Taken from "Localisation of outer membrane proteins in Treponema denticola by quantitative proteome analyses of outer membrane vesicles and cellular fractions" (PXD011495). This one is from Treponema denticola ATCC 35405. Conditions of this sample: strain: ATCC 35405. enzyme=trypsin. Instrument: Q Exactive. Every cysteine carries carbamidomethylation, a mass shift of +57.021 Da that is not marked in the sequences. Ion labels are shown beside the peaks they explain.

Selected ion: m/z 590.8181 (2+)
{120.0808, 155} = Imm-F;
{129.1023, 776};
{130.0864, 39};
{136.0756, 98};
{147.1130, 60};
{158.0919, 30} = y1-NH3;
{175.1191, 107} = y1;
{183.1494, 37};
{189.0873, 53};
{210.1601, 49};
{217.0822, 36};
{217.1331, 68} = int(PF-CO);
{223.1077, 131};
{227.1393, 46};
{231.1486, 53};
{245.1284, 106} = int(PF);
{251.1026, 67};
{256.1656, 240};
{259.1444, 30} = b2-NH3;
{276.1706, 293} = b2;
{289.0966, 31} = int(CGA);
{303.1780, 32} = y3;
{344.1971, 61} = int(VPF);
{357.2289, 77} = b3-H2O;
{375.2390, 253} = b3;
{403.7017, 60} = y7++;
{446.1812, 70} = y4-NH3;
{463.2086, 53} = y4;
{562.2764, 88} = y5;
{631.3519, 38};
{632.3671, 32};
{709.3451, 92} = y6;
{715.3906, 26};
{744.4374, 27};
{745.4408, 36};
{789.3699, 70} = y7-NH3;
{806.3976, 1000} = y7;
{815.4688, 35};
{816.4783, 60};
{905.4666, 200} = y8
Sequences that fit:
1) FKVPFVCGAR: very strong, 99%
Chemical formula: C55H85N15O12S
Monoisotopic mass: 1179.6223 Da
Share of listed intensity explained: 60%
Backbone bonds with an ion: 7 of 9
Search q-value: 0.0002
Protein: Pyridoxal 5'-phosphate synthase subunit PdxS (pdxS, Q73QI7)
Position in protein: 111-120
Observed mass: 1179.622 Da